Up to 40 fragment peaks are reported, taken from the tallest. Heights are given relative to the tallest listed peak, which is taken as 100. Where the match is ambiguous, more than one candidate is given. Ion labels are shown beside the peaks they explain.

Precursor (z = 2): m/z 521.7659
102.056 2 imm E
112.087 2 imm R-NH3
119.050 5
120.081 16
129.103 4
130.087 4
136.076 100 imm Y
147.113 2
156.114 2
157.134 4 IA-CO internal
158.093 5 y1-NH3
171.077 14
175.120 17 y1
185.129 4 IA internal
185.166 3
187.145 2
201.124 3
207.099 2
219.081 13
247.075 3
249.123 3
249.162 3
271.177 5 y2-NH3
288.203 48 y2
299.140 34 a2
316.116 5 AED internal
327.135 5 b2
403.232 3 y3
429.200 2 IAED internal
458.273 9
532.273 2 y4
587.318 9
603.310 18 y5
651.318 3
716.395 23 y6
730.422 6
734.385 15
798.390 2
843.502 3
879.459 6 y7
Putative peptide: YYIAEDLR [99%]
Theoretical neutral mass: 1041.5131 Da
Precursor mass error: +4.0 ppm
Matched intensity: 69%
Backbone bonds with an ion: 7 of 7
Protein match: DegT/DnrJ/EryC1/StrS aminotransferase family protein (HMPREF9195_00277, A0AA87NN55)
Position in protein: 77-84
Neutral mass: 1041.517 Da

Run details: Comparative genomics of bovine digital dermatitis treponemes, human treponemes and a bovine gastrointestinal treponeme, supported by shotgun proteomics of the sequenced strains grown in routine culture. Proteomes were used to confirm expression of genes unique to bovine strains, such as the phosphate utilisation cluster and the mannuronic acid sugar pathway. Conditions of this sample: material: cell pellet. Proteins were digested with trypsin. Source instrument: Q Exactive.